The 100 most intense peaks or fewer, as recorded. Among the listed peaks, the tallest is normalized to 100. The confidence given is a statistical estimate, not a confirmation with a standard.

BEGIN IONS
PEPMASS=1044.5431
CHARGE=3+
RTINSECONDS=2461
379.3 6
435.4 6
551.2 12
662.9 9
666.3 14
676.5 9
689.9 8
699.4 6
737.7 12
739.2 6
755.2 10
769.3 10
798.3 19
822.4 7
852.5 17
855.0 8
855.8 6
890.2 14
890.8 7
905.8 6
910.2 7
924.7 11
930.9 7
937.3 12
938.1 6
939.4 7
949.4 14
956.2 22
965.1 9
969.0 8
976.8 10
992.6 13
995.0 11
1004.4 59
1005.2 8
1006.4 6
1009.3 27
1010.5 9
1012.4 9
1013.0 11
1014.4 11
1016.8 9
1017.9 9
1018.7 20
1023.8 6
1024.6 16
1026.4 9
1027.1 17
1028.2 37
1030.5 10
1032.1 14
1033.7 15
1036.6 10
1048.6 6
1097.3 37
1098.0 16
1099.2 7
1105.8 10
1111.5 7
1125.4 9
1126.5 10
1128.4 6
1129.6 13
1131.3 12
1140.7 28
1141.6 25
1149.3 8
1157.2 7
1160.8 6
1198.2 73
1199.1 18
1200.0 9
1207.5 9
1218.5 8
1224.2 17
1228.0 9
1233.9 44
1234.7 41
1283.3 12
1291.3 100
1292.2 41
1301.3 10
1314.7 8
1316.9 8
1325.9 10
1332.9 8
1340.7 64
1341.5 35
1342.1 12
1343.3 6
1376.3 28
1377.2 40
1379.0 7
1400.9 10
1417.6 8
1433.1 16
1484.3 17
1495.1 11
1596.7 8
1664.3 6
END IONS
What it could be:
1) GPILAVDADSN[+0.9840]ANLNEVLGEEVELTIGHIK (30%)
2) GPILAVDADSNANLN[+0.9840]EVLGEEVELTIGHIK (25%)
3) GPILAVDADSNAN[+0.9840]LNEVLGEEVELTIGHIK (25%)
Precursor neutral mass: 3130.607 Da
Peaks accounted for, taking the likeliest candidate:
y3-H2O	379.3
b6	551.2
y12++	662.9
b7	666.3
b16++	798.3
b9	852.5
y16++	890.8
y17-H2O++	938.1
b10	939.4
y9-NH3	992.6
y18++	1004.4
b11-H2O	1036.6
y20++	1097.3
b22++	1111.5
b12	1125.4
y21++	1140.7
y22++	1198.2
y23++	1233.9
b25++	1283.3
y24++	1291.3
y25++	1340.7
y26++	1376.3
y27++	1433.1
b29-H2O++	1484.3

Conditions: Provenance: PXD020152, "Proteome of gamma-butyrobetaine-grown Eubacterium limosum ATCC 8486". Taxon: Eubacterium limosum. Experimental condition: strain: ATCC 8486; genome: CP019962.1; material: cells; treatment: gamma-butyrobetaine as growth substrate; dose: 50 mM; medium: defined anaerobic low salt medium. Proteins were proteolysed with trypsin. Source instrument: Orbitrap Fusion. Fragments were measured at unit resolution, so match them within 0.5 m/z.